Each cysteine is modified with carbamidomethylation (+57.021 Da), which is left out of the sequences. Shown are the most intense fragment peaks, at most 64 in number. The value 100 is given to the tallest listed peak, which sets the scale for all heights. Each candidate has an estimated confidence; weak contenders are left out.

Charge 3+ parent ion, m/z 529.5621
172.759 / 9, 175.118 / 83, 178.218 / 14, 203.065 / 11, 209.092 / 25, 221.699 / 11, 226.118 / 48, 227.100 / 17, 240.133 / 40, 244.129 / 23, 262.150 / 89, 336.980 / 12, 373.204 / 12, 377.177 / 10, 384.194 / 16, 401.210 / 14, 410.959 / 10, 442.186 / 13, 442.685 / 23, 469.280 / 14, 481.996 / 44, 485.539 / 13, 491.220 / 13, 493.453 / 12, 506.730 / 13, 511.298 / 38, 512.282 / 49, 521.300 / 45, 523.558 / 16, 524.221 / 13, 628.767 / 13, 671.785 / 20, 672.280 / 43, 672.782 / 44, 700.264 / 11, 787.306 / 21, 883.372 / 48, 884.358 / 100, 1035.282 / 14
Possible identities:
- DKSDEKPSYCN(deam)SR (very strong, 99%)
Modified residues: deamidation on N11 | Calculated monoisotopic mass: 1585.6679 Da | Share of listed intensity explained: 54% | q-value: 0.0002 | Observed mass: 1585.664 Da
Matched peaks: 175.118 -> y1 | 203.065 -> int. SD | 226.118 -> b2-H2O | 227.100 -> b2-NH3 | 244.129 -> b2 | 262.150 -> y2 | 377.177 -> y3 | 442.685 -> y7(2+) | 491.220 -> y12(3+) | 506.730 -> y8(2+) | 523.558 -> prec-H2O(3+) | 628.767 -> y10(2+) | 672.280 -> y11(2+) | 672.782 -> y11(2+) isotope | 700.264 -> y5 | 787.306 -> y6 | 884.358 -> y7

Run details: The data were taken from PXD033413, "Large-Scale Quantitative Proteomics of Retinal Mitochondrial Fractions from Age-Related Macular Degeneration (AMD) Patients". The sample material stems from Homo sapiens. Sample conditions: material: retinal pigment epithelium, organelle-enriched fraction; clinical group: no AMD (Minnesota Grading System stage 1). Enzymatic digestion was performed using trypsin. For these measurements the instrument was Orbitrap Fusion Lumos.